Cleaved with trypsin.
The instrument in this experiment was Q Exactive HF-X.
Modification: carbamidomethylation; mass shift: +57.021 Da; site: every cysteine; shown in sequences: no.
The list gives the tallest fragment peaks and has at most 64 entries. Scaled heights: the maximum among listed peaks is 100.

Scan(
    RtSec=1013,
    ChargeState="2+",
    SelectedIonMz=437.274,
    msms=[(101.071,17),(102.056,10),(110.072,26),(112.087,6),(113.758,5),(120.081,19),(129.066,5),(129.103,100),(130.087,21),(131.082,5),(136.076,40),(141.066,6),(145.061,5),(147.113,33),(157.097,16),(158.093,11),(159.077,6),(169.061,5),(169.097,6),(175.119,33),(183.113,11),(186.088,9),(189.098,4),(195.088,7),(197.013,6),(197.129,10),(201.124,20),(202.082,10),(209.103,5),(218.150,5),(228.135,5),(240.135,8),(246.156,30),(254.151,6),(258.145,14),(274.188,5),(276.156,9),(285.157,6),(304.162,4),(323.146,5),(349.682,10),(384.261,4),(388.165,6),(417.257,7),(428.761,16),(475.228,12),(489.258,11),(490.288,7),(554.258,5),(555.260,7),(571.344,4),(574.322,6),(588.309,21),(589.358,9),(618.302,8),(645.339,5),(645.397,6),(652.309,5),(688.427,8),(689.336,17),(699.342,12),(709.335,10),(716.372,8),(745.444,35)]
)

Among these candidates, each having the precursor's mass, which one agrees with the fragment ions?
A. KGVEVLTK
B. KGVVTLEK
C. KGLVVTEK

Answer: B, KGVVTLEK. Per candidate, the matched b and y ions number 4 for A, 7 for B and 4 for C.

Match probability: 99%
Peak annotations:
147.11 → y(1)
276.16 → y(2)
490.29 → y(4)
589.36 → y(5)
688.43 → y(6)
745.44 → y(7)
384.26 → b(4)
129.10 → y(1)-H2O
130.09 → y(1)-NH3
258.15 → y(2)-H2O
571.34 → y(5)-H2O
169.10 → b(2)-NH3
428.76 → precursor-NH3^2
102.06 → immonium E